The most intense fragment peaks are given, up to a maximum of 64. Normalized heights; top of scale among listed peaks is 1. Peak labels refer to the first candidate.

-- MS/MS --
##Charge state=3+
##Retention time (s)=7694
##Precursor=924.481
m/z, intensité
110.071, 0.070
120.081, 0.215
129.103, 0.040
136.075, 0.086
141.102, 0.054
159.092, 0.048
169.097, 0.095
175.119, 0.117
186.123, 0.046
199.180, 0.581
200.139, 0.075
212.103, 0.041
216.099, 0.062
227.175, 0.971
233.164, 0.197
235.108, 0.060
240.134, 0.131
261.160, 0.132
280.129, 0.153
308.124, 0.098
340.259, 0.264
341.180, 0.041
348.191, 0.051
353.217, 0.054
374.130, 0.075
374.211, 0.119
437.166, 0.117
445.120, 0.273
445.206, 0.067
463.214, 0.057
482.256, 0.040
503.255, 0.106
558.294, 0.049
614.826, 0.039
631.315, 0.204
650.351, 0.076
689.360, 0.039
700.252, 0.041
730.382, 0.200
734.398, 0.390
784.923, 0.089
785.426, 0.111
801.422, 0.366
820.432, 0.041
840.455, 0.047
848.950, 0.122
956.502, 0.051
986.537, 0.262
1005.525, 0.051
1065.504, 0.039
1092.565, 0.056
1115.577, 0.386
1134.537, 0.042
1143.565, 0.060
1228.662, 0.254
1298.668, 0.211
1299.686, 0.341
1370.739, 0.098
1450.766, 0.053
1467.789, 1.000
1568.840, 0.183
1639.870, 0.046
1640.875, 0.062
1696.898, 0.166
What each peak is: {"175.12": "y1 +R", "374.21": "y3 +AQ", "503.26": "y4 +E", "631.32": "y5 +Q", "730.38": "y6 +V", "801.42": "y7 +A", "986.54": "y8 +K[Carbamidomethyl]", "1115.58": "y9 +E", "558.29": "y9++", "1228.66": "y10 +I", "1299.69": "y11 +A", "650.35": "y11++", "1370.74": "y12 +A", "1467.79": "y13 +P", "734.40": "y13++", "1568.84": "y14 +T", "784.92": "y14++", "1639.87": "y15 +A", "820.43": "y15++", "1696.90": "y16 +G", "848.95": "y16++", "956.50": "y18++ +SQ", "227.18": "b2 +LL", "340.26": "b3 +L", "1450.77": "y13-NH3", "1134.54": "y22-NH3++", "199.18": "a2", "141.10": "internal PA-CO", "169.10": "internal PA", "216.10": "internal SQ", "233.16": "internal LF-CO", "235.11": "internal FS", "240.13": "internal PAA", "261.16": "internal LF", "341.18": "internal ATPA", "348.19": "internal LFS", "353.22": "internal PAAI", "374.13": "internal SDGN", "120.08": "Imm-F", "785.43": "y14++ isotope", "1640.88": "y15 isotope"}
Possible sequences:
* LLLFSDGNSQGATPAAIEK[Carbamidomethyl]AVQEAQR: highly likely
Modified residues: carbamidomethylation on K19 | Molecular formula: C119H195N35O41 | Monoisotopic mass: 2770.4250 Da | Bonds covered: 18 of 25 | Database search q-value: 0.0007 | Protein match: Collagen alpha-1(VI) chain (COL6A1, P12109) | Residues: 939-964

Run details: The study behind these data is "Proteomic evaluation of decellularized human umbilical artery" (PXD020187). The sample under study is from Homo sapiens. Sample conditions: material: umbilical artery; treatment: native (not decellularized). The peptides result from digestion with trypsin. Instrument: LTQ (fragmentation by HCD).